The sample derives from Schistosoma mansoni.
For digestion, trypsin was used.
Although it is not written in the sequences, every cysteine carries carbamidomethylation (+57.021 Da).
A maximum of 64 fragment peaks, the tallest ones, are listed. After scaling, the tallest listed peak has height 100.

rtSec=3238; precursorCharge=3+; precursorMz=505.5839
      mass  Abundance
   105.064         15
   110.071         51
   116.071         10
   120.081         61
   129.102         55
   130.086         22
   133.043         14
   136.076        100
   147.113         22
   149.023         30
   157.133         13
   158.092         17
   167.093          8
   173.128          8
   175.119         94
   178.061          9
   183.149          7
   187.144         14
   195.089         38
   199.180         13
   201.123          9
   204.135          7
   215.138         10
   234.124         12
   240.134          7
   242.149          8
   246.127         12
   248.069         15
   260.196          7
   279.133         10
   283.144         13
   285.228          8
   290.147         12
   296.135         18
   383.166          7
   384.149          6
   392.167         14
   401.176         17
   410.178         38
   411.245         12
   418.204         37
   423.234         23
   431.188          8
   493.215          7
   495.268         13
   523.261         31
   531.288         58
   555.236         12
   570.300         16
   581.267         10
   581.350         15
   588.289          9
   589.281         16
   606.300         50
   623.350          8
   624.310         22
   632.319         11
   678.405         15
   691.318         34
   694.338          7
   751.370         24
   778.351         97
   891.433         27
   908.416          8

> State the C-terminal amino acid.
Arginine [R].

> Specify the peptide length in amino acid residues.
Its length is 13 residues.

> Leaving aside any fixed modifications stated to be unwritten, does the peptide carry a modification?
No, there is none to report.

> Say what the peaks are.
110.07 immonium H; 133.04 immonium C(cam); 158.09 y(1)-NH3; 167.09 a(2); 173.13 int(IS-CO); 175.12 y(1); 187.14 int(IT-CO); 195.09 b(2); 201.12 int(IS); 215.14 int(IT); 242.15 int(LQ); 248.07 int(SC); 290.15 y(2); 296.14 b(3); 392.17 b(4)-H2O; 401.18 y(3)-NH3; 410.18 b(4); 418.20 y(3); 495.27 a(5); 523.26 b(5); 531.29 y(4); 606.30 b(6)-H2O; 624.31 b(6); 691.32 y(5); 778.35 y(6); 891.43 y(7)

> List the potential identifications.
GHTNITISCLQDR (secure)

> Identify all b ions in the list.
b2, b3, b4, b5 and b6.

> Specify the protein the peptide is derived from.
PID domain-containing protein (G4LX29), residues 54 to 66.

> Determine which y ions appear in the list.
y1, y2, y3, y4, y5, y6 and y7.